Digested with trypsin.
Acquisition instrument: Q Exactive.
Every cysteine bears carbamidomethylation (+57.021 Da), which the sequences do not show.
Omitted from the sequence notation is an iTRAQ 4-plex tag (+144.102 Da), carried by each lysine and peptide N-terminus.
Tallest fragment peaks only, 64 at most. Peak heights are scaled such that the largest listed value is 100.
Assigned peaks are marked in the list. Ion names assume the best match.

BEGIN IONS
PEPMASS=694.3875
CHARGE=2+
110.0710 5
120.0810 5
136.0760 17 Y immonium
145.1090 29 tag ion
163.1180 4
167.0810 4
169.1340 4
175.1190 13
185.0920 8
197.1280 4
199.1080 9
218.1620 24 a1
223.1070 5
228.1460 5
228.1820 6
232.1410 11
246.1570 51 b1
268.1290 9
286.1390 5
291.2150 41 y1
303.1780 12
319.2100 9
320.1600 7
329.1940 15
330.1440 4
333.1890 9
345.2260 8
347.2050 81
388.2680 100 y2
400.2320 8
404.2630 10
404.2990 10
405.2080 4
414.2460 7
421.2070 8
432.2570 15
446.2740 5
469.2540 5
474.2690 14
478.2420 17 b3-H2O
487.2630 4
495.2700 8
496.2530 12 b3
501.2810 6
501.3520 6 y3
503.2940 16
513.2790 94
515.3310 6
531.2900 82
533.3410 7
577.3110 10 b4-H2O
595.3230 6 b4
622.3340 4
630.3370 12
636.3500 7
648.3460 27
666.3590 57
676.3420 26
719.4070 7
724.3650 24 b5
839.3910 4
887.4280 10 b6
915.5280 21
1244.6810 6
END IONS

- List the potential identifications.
  TYSVEYLPK (99%)

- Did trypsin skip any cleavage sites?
  No.

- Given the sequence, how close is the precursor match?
  The deviation from the calculated m/z of 694.3892 is -2.5 ppm.

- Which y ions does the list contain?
  y1, y2 and y3.

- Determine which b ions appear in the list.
  b1, b3, b4, b5 and b6.